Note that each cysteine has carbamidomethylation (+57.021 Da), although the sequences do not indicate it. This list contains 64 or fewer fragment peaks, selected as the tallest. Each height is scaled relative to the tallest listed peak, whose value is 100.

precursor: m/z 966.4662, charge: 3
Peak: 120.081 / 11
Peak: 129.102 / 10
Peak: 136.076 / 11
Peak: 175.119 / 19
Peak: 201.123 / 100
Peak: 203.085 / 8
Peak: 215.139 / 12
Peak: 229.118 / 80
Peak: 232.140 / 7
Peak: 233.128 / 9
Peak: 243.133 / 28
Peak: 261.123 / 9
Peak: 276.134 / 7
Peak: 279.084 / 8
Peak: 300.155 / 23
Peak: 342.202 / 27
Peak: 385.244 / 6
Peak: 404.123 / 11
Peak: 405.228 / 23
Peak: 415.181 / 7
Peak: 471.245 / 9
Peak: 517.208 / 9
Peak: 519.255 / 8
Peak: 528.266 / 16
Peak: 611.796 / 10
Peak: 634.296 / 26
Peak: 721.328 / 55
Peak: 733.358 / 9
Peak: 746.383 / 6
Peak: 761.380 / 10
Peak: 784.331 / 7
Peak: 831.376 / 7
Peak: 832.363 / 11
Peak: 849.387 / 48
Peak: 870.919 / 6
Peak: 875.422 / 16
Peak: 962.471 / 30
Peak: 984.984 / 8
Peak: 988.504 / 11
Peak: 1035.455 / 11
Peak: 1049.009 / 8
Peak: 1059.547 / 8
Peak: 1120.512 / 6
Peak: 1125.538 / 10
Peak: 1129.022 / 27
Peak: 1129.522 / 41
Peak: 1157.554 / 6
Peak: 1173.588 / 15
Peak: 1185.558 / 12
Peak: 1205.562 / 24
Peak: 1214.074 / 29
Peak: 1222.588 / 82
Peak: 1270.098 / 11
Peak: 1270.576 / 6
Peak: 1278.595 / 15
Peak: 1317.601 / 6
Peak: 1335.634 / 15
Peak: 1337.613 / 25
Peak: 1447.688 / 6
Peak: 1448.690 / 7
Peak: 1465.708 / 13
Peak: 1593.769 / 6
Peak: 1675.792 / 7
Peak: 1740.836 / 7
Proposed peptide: DILEGICENLFQKDPYLQSGGDMVR [confident, 99%]
Calculated mass: 2896.3735 Da | Error: +1.1 ppm | Explained intensity: 84% | Bonds covered: 18 of 24 | Precursor neutral mass: 2896.377 Da
What each peak is: Imm-F at 120.081; Imm-Y at 136.076; y1 at 175.119; a2 at 201.123; int LE-CO at 215.139; b2 at 229.118; int PY-CO at 233.128; int LE at 243.133; int PY at 261.123; int FQ at 276.134; int LEG at 300.155; b3 at 342.202; int CEN at 404.123; y3 at 405.228; b4 at 471.245; int ICEN at 517.208; int FQKD at 519.255; b5 at 528.266; y11++ at 611.796; y6 at 634.296; y7 at 721.328; y13++ at 733.358; y8-H2O at 831.376; y8-NH3 at 832.363; y8 at 849.387; y15++ at 870.919; y9 at 962.471; y18++ at 1049.009; y19-NH3++ at 1120.512; y10 at 1125.538; y19++ at 1129.022; y19++ isotope at 1129.522; b10 at 1157.554; y20++ at 1185.558; y11-NH3 at 1205.562; y21++ at 1214.074; y11 at 1222.588; y22++ at 1278.595; y12 at 1337.613; y13-H2O at 1447.688; y13-NH3 at 1448.690; y13 at 1465.708; y14 at 1593.769; b14 at 1675.792; y15 at 1740.836

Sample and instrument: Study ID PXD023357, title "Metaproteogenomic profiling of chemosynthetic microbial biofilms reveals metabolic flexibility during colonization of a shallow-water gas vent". Recorded for this sample: organism: microbial mat metagenome (Epsilon- and Gammaproteobacteria); material: filamentous microbial biofilm; setting: shallow-water marine gas vent, about 3 m depth; extract: total protein, Laemmli buffer and urea, in-gel trypsin digest; method: label-free nanoLC-MS/MS, C18, Q Exactive HF, data-dependent acquisition. Protease for the digest: trypsin.